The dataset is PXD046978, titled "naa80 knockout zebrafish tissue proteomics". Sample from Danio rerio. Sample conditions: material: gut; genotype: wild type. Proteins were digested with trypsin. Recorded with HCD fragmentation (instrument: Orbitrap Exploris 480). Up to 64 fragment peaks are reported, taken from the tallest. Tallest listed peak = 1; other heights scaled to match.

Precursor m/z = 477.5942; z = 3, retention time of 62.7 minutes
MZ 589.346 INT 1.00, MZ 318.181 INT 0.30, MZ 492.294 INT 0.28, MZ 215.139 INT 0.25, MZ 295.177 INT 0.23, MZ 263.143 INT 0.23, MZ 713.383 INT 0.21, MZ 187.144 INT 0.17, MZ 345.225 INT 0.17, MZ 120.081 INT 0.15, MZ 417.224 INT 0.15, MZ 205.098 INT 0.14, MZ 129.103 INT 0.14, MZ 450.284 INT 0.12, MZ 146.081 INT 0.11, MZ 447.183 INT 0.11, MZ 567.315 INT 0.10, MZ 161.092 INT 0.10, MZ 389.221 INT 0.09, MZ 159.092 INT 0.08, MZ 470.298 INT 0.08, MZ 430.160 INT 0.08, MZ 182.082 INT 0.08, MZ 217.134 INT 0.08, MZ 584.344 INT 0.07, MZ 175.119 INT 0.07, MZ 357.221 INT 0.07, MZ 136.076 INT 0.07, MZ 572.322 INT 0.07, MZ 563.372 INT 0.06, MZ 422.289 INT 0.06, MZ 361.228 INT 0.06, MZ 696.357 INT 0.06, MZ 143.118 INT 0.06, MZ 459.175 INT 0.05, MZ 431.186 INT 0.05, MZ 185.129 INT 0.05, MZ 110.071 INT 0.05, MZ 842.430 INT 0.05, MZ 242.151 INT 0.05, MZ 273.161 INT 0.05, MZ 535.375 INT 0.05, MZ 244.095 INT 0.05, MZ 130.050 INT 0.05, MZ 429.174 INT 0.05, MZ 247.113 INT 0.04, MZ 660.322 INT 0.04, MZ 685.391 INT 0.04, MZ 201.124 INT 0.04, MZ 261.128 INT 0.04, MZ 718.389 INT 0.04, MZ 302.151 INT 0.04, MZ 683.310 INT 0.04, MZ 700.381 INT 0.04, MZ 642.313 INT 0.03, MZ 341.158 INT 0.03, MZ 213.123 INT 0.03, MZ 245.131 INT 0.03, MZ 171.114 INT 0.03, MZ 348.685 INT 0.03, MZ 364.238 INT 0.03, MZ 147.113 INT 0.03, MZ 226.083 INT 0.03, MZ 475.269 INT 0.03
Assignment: KVEINEEPFGIR
Estimated confidence: confident, 99%
Modifications: none
Matched intensity: 55%
Backbone bonds with an ion: 7 of 11
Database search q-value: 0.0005
From protein: Sucrase-isomaltase, intestinal (si, A0AC58HWA7)
Order not shown by the fragments: K1-I4, G10-I11
Peak annotations: 120.081 = F immonium | 143.118 = int(GI-CO) | 171.114 = int(GI) | 175.119 = y(1)+ | 205.098 = int(FG) | 217.134 = int(PF-CO) | 226.083 = int(NE-H2O) | 244.095 = int(NE) | 245.131 = int(PF) | 295.177 = y(5)++ | 302.151 = int(PFG) | 318.181 = int(FGI) | 345.225 = y(3)+ | 348.685 = b(6)-NH3++ | 470.298 = b(4)+ | 475.269 = y(4)-NH3+ | 492.294 = y(4)+ | 567.315 = b(5)-NH3+ | 572.322 = y(5)-NH3+ | 584.344 = b(5)+ | 589.346 = y(5)+ | 685.391 = a(6)+ | 696.357 = b(6)-NH3+ | 700.381 = y(6)-H2O+ | 713.383 = b(6)+ | 718.389 = y(6)+ | 842.430 = b(7)+